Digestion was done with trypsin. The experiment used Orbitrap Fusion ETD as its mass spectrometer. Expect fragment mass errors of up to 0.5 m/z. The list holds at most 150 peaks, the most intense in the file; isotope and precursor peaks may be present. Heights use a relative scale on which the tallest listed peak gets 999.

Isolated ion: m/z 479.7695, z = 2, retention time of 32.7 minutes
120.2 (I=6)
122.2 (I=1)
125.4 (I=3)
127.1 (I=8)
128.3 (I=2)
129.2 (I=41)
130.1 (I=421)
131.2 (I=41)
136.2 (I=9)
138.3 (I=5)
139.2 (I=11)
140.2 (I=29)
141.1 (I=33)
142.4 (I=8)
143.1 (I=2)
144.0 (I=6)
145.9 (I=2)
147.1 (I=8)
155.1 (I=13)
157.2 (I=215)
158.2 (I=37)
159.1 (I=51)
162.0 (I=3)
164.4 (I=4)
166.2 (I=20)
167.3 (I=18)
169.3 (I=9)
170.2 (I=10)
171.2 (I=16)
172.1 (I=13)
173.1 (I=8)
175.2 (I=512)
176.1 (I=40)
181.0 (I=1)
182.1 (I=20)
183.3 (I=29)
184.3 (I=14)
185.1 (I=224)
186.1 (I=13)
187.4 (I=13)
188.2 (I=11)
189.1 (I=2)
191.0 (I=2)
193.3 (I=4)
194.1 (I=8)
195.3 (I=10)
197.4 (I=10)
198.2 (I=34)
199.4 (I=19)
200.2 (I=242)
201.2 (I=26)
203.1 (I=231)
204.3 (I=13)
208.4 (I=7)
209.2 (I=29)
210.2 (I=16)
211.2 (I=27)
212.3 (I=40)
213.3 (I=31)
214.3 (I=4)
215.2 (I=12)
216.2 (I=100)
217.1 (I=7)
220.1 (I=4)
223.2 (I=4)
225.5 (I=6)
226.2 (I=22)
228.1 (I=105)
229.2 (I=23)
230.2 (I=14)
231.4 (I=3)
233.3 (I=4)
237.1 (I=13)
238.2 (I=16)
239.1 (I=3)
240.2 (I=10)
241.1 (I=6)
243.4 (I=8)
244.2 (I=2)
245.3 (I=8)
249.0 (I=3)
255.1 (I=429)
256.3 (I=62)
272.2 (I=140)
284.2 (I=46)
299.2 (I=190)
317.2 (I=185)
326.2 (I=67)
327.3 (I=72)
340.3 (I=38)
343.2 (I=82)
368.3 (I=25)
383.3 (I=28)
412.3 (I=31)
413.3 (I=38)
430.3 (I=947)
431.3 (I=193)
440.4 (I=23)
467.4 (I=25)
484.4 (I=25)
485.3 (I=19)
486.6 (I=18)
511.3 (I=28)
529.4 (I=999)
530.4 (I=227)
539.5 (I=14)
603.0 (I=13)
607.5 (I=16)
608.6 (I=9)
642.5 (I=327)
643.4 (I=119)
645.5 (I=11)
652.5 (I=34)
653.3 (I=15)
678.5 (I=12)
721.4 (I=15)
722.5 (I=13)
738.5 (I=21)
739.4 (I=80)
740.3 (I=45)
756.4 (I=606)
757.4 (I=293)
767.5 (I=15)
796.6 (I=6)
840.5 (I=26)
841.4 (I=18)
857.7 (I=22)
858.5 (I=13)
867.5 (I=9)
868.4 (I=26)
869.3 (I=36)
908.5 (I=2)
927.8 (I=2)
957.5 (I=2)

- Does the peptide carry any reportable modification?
  No, there is none to report.

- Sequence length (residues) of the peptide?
  A total of 9 residues.

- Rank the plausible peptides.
  EGKDVIAAR
Estimated probability: 85%

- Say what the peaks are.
  m/z 529.4: y5
m/z 430.3: y4 or b4
m/z 756.4: a8
m/z 175.2: y1
m/z 642.5: b6
m/z 530.4: y5 iso1
m/z 157.2: y1-H2O
m/z 299.2: y3-H2O
m/z 317.2: y3
m/z 643.4: b6 iso1
m/z 159.1: a2
m/z 412.3: b4-H2O
m/z 511.3: b5-H2O

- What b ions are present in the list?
  b6.

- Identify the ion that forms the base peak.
  Assignment for m/z 529.4: y5, i.e. the last 5 residues (VIAAR), charge 1+.

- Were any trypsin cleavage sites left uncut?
  1 (after K3).